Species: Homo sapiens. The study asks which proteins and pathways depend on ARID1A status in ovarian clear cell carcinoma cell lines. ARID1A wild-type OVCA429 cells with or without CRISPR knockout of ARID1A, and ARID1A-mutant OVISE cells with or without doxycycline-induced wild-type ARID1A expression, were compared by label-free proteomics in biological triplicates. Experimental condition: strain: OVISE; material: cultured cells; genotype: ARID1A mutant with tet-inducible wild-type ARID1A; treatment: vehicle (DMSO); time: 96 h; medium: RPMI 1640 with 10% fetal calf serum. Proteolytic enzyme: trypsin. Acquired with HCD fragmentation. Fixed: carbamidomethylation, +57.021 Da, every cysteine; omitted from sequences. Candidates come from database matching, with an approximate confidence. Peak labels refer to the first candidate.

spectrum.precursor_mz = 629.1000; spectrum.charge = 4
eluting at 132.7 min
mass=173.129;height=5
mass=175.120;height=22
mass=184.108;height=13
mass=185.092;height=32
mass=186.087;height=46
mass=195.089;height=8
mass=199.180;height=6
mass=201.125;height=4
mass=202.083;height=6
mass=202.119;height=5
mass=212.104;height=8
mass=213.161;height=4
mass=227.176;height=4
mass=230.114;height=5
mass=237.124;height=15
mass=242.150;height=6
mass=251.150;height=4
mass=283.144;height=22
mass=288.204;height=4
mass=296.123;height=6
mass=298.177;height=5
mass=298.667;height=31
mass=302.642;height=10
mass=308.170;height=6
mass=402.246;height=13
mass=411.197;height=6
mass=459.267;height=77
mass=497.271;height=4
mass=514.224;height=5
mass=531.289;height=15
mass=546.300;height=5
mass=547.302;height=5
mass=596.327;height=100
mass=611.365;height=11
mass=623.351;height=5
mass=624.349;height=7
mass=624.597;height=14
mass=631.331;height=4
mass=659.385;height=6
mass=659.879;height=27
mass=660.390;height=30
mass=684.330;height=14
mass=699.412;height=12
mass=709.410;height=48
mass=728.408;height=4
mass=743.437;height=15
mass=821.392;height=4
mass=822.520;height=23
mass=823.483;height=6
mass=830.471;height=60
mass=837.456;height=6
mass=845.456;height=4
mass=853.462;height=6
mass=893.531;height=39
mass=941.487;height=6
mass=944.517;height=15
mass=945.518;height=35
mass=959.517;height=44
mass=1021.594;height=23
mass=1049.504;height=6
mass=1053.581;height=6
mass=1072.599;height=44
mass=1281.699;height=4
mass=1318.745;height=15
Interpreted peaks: {"y5": 596.33, "y4": 459.27, "y6": 709.41, "y8": 893.53, "internal PS": 185.09, "y5++": 298.67, "y12++": 659.88, "y9": 1021.59, "y1": 175.12, "y12": 1318.75, "precursor-NH3++++": 624.60, "b7-H2O": 684.33, "y3": 402.25, "y11++": 611.37, "b2-H2O": 212.10, "internal GH": 195.09, "precursor-H2O++++": 624.35, "internal IQ": 242.15, "internal LGH": 308.17, "b8-H2O++": 411.20, "internal SN": 202.08, "internal LI-CO": 199.18, "b10-NH3": 1049.50, "internal PSI": 298.18, "internal SI-CO": 173.13, "a2": 202.12, "b5-H2O": 514.22, "b2": 230.11, "y17+++": 623.35, "internal HL": 251.15, "internal LI": 227.18, "internal SI": 201.13, "internal PSIQA": 497.27, "b8-H2O": 821.39}
Hits:
1. QTTSNLGHLNKPSIQALIHGLNR at M+1: 0.85
2. QTTSNLGHLN[Deamidated]KPSIQALIHGLNR: 0.05
Elemental formula: C108H182N36O33; Calculated monoisotopic mass: 2511.3670 Da; Bond coverage: 11 of 22; Protein match: 26S proteasome non-ATPase regulatory subunit 14 (PSMD14, O00487); Protein positions: 176-198; Species: Homo sapiens; Neutral mass: 2512.371 Da (M+1 peak)